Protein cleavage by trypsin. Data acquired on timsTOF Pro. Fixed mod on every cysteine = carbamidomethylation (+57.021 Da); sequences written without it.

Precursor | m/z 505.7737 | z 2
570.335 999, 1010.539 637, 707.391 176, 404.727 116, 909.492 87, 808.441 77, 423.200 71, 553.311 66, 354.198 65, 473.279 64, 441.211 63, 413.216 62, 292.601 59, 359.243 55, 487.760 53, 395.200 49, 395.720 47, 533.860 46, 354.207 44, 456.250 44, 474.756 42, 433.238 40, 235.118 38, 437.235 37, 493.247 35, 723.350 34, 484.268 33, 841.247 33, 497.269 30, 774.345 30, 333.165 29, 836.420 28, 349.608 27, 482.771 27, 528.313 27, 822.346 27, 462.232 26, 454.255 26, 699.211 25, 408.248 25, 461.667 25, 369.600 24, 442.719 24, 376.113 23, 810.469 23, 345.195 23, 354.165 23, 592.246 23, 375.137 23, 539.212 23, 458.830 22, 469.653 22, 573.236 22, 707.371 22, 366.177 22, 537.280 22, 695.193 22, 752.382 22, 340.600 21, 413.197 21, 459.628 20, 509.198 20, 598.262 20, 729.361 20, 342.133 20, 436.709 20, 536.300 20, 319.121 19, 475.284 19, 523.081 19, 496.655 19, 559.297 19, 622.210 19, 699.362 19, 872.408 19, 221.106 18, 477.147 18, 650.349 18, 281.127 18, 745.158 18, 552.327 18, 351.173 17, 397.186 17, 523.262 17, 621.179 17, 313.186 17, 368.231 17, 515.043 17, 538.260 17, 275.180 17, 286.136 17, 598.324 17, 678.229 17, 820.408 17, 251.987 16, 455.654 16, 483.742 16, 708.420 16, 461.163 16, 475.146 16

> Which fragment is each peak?
m/z 359.243: y3 +ALR
m/z 473.279: y4 +N
m/z 570.335: y5 +P
m/z 707.391: y6 +H
m/z 354.198: y6(2+)
m/z 808.441: y7 +T
m/z 404.727: y7(2+)
m/z 909.492: y8 +T
m/z 441.211: b4
m/z 221.106: b4(2+)
m/z 538.260: b5 +P
m/z 723.350: b7 +NA
m/z 836.420: b8 +L
m/z 456.250: y4-NH3
m/z 553.311: y5-NH3
m/z 395.720: y7-H2O(2+)
m/z 286.136: b3-H2O
m/z 423.200: b4-H2O
m/z 413.216: a4
m/z 497.269: parent-NH3(2+)
m/z 1010.539: parent
m/z 235.118: internal HP

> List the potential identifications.
TTTHPNALR
P(correct): 99%

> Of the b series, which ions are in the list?
b4, b5, b7 and b8.

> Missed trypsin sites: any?
There are none.

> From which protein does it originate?
Tryptophan halogenase superfamily protein (CCNA_01023, A0A0H3C756), residues 2 to 10.